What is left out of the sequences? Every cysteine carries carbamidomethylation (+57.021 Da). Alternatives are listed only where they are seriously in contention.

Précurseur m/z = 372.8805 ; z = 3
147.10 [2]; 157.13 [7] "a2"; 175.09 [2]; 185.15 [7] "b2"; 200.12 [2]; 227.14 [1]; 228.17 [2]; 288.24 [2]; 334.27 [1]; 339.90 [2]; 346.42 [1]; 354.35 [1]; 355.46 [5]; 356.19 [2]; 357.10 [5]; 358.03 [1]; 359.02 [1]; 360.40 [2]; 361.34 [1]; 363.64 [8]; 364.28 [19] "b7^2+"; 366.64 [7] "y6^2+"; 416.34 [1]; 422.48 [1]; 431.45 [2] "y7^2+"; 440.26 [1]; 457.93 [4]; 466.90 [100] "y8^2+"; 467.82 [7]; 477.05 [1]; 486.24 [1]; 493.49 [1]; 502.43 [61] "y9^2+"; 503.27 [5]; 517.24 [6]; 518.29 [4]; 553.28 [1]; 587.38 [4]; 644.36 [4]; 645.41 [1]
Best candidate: LAAETIENKK
Match confidence: very strong, 99%
Alternative assignments: n/a
Formula: C48H85N13O17; Theoretical neutral mass: 1115.6186 Da; Precursor error: +0.9 ppm; Intensity explained: 70%; Bonds covered: 5 of 9; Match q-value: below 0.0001; Protein: BtpA family membrane complex biogenesis protein (A0A8W8JV69); Taxon: Magallana gigas; Observed mass: 1115.620 Da

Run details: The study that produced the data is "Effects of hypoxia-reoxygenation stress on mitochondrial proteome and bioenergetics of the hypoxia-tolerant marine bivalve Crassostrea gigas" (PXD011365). Species of origin: Magallana gigas. Sample conditions: material: gill mitochondria; extract: phosphoprotein-enriched mitochondrial proteins. The digesting enzyme was trypsin. Expect fragment mass errors of up to 0.5 m/z.